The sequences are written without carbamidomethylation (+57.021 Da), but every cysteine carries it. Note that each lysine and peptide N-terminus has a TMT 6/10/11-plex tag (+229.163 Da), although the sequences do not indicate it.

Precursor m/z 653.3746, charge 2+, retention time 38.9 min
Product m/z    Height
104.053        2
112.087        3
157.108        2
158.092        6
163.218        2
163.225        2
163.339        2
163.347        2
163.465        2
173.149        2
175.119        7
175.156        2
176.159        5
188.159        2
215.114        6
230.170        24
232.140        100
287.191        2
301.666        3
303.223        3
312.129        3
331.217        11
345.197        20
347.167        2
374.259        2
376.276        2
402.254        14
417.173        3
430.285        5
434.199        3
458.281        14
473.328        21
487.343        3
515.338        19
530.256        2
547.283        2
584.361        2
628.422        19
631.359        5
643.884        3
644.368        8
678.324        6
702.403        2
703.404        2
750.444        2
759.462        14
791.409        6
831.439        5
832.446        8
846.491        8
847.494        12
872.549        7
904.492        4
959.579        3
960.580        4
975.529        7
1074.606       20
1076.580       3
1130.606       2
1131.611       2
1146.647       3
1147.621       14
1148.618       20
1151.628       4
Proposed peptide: TAIIMLSDGR
Confidence: 99%
Modified residues: only the fixed ones | Calculated mass: 1304.7325 Da | Mass error: +1.6 ppm | Backbone bonds with an ion: 9 of 9 | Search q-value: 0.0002 | Organism: Oceanidesulfovibrio marinus | Measured neutral mass: 1304.735 Da
Labelled peaks: [(232.140, "y2"), (230.170, "cleaved tag"), (1074.606, "b8"), (515.338, "b3"), (628.422, "b4"), (759.462, "b5"), (402.254, "b2"), (331.217, "b1"), (644.368, "parent-H2O^2"), (872.549, "b6"), (175.119, "y1"), (975.529, "y9"), (215.114, "y2-NH3"), (158.092, "y1-NH3"), (678.324, "y6"), (791.409, "y7"), (904.492, "y8"), (960.580, "b7+i"), (959.579, "b7"), (417.173, "y4-NH3"), (487.343, "a3"), (434.199, "y4"), (303.223, "a1"), (112.087, "immonium R-NH3"), (374.259, "a2"), (104.053, "immonium M"), (157.108, "y1-H2O"), (547.283, "y5"), (347.167, "y3"), (530.256, "y5-NH3")]

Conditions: The sample derives from Oceanidesulfovibrio marinus. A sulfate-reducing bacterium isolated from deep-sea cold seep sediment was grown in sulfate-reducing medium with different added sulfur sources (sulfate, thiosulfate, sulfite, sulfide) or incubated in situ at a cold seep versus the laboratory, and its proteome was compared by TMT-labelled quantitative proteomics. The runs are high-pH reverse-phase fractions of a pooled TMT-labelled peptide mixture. Cells lysed by sonication in 8 M urea; reduced, alkylated, trypsin digested; TMT labelled, pooled; high-pH reverse-phase fractionation; nanoLC-MS/MS on Q Exactive Plus, NSI positive mode, data-dependent acquisition. Recorded for this sample: run type: fraction series; strain: CS1; material: cells. Proteins were digested with trypsin. Run on Q Exactive Plus, fragmented with HCD.